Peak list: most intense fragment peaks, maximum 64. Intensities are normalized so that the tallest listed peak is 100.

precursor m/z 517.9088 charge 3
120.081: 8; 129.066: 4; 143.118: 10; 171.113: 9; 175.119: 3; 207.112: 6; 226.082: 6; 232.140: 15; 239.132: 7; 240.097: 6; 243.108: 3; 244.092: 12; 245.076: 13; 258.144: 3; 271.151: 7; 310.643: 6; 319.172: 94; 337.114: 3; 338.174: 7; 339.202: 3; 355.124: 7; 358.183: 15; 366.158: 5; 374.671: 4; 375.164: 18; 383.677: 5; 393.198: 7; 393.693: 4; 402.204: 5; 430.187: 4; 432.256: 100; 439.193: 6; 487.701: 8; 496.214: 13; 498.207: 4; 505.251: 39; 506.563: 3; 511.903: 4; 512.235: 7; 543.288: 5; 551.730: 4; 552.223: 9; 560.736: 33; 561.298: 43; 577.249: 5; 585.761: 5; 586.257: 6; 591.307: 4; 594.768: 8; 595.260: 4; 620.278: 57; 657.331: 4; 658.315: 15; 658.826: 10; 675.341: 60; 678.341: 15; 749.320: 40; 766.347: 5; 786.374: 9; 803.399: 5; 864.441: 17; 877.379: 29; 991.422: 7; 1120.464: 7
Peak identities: 175.119 y1+ | 232.140 y2+ | 319.172 y3+ | 432.256 y4+ | 561.298 y5+ | 675.341 y6+ | 338.174 y6++ | 803.399 y7+ | 402.204 y7++ | 271.151 b2+ | 358.183 b3+ | 505.251 b4+ | 620.278 b5+ | 310.643 b5++ | 749.320 b6+ | 375.164 b6++ | 877.379 b7+ | 439.193 b7++ | 991.422 b8+ | 496.214 b8++ | 1120.464 b9+ | 560.736 b9++ | 543.288 y5-H2O+ | 657.331 y6-H2O+ | 658.315 y6-NH3+ | 786.374 y7-NH3+ | 393.198 y7-H2O++ | 393.693 y7-NH3++ | 366.158 b6-H2O++ | 430.187 b7-H2O++ | 487.701 b8-NH3++ | 551.730 b9-H2O++ | 552.223 b9-NH3++ | 511.903 parent-H2O+++ | 512.235 parent-NH3+++ | 226.082 internal NE-H2O | 243.108 internal QN | 244.092 internal NE | 245.076 internal DE | 258.144 internal ISG | 120.081 immonium F
Plausible peptides:
- RNSFDEQNEISGR	99%
Chemical formula: C62H98N22O25 | Calculated monoisotopic mass: 1550.7073 Da | Error: -1.8 ppm | Matched intensity: 83% | Bond coverage: 11 of 12 | Order taken from the database: R1-N2

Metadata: Sample details: run type: standard. Fragmentation: HCD. The sample consists of synthetic peptides.